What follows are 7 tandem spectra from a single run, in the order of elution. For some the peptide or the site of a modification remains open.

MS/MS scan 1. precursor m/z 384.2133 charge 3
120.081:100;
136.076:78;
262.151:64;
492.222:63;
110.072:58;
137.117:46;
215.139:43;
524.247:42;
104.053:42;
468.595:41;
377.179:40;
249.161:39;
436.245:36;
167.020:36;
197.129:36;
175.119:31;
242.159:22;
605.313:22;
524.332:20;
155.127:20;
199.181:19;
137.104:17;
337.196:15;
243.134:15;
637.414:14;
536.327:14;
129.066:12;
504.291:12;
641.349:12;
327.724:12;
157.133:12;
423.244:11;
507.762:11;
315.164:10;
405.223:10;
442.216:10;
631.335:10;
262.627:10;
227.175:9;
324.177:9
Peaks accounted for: 155.13 -> y1 +K[Label:13C(6)15N(2)]; 242.16 -> y2 +S; 405.22 -> y3 +Y; 504.29 -> y4 +V; 641.35 -> y5 +H; 507.76 -> y8 2+ +LEM; 324.18 -> b5 2+; 137.12 -> y1-H2O; 442.22 -> y7-H2O 2+; 104.05 -> immonium M; 110.07 -> immonium H; 136.08 -> immonium Y
Putative peptide: K[Label:13C(6)15N(2)]LEMHVYSK[Label:13C(6)15N(2)]
Estimated probability: 80%

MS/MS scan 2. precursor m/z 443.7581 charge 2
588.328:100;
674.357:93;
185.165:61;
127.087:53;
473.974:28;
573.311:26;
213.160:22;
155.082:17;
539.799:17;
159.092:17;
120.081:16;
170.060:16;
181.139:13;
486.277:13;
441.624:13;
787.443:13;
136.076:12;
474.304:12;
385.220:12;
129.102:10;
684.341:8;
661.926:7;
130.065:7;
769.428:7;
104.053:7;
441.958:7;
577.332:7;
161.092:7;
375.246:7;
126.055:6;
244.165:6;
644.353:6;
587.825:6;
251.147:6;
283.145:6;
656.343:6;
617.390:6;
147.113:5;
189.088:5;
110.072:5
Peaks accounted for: 181.14 -> y1 +R[Label:13C(6)]; 486.28 -> y4 +AFS; 573.31 -> y5 +S; 674.36 -> y6 +T; 787.44 -> y7 +L; 213.16 -> b2 +VL; 251.15 -> y2-NH3; 656.34 -> y6-H2O; 769.43 -> y7-H2O; 385.22 -> y7-H2O 2+; 185.17 -> a2; 161.09 -> TS-CO internal; 189.09 -> TS internal; 120.08 -> immonium F
Putative peptide: VLTSAFSR[Label:13C(6)]
Estimated probability: 99%
Molecular formula: C33[13C]6H65N11O12
Share of listed intensity explained: 43%
Protein: N-terminal kinase-like protein (SCYL1, Q96KG9)

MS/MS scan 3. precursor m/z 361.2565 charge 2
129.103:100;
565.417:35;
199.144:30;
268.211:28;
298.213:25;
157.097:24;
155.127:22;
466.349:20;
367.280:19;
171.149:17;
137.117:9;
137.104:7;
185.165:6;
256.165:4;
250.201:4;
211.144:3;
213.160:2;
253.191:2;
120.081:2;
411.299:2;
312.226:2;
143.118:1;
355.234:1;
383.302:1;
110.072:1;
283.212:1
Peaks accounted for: 155.13 -> y1 +K[Label:13C(6)15N(2)]; 268.21 -> y2 +I; 367.28 -> y3 +V; 466.35 -> y4 +V; 565.42 -> y5 +V; 283.21 -> y5 2+; 157.10 -> b2 +GV; 256.17 -> b3 +V; 355.23 -> b4 +V; 137.12 -> y1-H2O; 250.20 -> y2-H2O; 129.10 -> a2; 171.15 -> VV-CO internal; 185.17 -> VI-CO internal; 199.14 -> VV internal; 213.16 -> VI internal; 298.21 -> VVV internal; 312.23 -> VVI internal; 411.30 -> VVVI internal
Putative peptide: GVVVVIK[Label:13C(6)15N(2)]
Estimated probability: 99%
Molecular formula: C28[13C]6H64N6[15N]2O8
Share of listed intensity explained: 95%
Protein: Large ribosomal subunit protein eL28 (RPL28, P46779)

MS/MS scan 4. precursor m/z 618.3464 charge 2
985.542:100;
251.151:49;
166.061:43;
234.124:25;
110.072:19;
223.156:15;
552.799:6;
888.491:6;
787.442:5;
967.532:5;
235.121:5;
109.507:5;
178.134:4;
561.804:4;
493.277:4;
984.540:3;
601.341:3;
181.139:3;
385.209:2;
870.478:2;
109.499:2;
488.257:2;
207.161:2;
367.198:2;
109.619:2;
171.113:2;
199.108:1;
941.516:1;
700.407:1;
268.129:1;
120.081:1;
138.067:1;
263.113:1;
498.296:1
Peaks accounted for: 181.14 -> y1 +R[Label:13C(6)]; 488.26 -> y4 +SGY; 601.34 -> y5 +I; 700.41 -> y6 +V; 787.44 -> y7 +S; 888.49 -> y8 +T; 985.54 -> y9 +P; 493.28 -> y9 2+; 561.80 -> y10 2+ +H; 251.15 -> b2 +IH; 870.48 -> y8-H2O; 967.53 -> y9-H2O; 552.80 -> y10-H2O 2+; 223.16 -> a2; 171.11 -> PT-CO internal; 199.11 -> PT internal; 235.12 -> HP internal; 385.21 -> PTSV internal; 498.30 -> PTSVI internal; 110.07 -> immonium H
Putative peptide: IHPTSVISGYR[Label:13C(6)]
Estimated probability: 99%
Molecular formula: C49[13C]6H88N16O16
Share of listed intensity explained: 72%
Protein: T-complex protein 1 subunit alpha (TCP1, P17987)

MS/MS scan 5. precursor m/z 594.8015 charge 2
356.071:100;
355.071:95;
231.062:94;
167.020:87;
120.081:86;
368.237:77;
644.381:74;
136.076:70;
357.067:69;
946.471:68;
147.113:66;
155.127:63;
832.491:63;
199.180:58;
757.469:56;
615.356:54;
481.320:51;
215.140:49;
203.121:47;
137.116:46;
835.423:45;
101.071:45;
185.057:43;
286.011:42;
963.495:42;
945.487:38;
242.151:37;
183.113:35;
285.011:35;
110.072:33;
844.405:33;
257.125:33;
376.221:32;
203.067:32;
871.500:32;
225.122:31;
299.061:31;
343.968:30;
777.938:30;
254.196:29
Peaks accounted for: 155.13 -> y1 +K[Label:13C(6)15N(2)]; 254.20 -> y2 +V; 368.24 -> y3 +N; 481.32 -> y4 +I; 644.38 -> y5 +Y; 757.47 -> y6 +L; 871.50 -> y7 +N; 231.06 -> b2 +DD; 137.12 -> y1-H2O; 203.07 -> a2; 136.08 -> immonium Y
Putative peptide: DDSNLYINVK[Label:13C(6)15N(2)]
Estimated probability: 99%
Molecular formula: C45[13C]6H81N11[15N]2O19
Share of listed intensity explained: 30%
Protein: C-1-tetrahydrofolate synthase, cytoplasmic (MTHFD1, P11586)

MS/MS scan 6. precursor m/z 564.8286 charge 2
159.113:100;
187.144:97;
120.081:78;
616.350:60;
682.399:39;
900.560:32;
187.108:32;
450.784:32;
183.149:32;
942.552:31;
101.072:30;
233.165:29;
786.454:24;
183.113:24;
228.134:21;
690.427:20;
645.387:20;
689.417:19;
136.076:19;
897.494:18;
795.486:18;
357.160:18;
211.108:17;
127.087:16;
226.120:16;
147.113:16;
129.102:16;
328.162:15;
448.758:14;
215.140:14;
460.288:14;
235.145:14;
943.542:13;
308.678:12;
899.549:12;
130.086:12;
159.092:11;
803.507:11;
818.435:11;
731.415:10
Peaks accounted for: 682.40 -> y6; 795.49 -> y7 +I; 942.55 -> y8 +F; 187.11 -> b2 +SV; 159.11 -> a2; 328.16 -> NNV internal; 120.08 -> immonium F
Putative peptide: SVFINNVLSK[Label:13C(6)15N(2)]
Estimated probability: 40%

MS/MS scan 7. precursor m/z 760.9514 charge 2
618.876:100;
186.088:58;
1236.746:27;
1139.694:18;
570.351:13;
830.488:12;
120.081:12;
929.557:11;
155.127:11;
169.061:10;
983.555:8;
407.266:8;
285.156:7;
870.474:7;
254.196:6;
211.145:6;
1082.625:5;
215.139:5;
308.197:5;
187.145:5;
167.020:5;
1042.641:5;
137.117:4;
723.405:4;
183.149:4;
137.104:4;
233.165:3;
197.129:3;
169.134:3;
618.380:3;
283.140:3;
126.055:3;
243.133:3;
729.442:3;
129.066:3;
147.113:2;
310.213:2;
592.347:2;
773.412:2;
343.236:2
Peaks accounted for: 155.13 -> y1 +K[Label:13C(6)15N(2)]; 254.20 -> y2 +V; 729.44 -> y6; 830.49 -> y7 +T; 929.56 -> y8 +V; 1042.64 -> y9 +L; 1139.69 -> y10 +P; 570.35 -> y10 2+; 1236.75 -> y11 +P; 618.88 -> y11 2+; 186.09 -> b2 +GQ; 285.16 -> b3 +V; 592.35 -> b6 +PPL; 137.12 -> y1-H2O; 169.06 -> b2-NH3; 169.13 -> VP-CO internal; 183.15 -> PL-CO internal; 197.13 -> VP internal; 211.15 -> PL internal; 308.20 -> PPL internal; 310.21 -> PLV internal; 407.27 -> VPPL internal; 120.08 -> immonium F
Putative peptide: GQVPPLVTTNFLVK[Label:13C(6)15N(2)]
Estimated probability: 99%
Molecular formula: C65[13C]6H117N15[15N]2O19
Share of listed intensity explained: 83%
Protein: Protein transport protein Sec24C (SEC24C, P53992)

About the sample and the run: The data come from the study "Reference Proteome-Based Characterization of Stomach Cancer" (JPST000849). Sample from Homo sapiens. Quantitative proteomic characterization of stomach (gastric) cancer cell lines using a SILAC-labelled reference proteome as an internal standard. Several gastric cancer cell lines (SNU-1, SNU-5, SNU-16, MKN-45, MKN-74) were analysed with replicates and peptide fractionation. Gastric cancer cell lysates mixed with a heavy SILAC-labelled reference proteome, digested, peptides fractionated, and fractions analysed by LC-MS/MS on a Q Exactive. Sample conditions: strain: SNU-1; material: cells; health: stomach cancer; fraction: fraction 7. Digest: trypsin. Fragmentation by HCD; spectra measured on Q Exactive.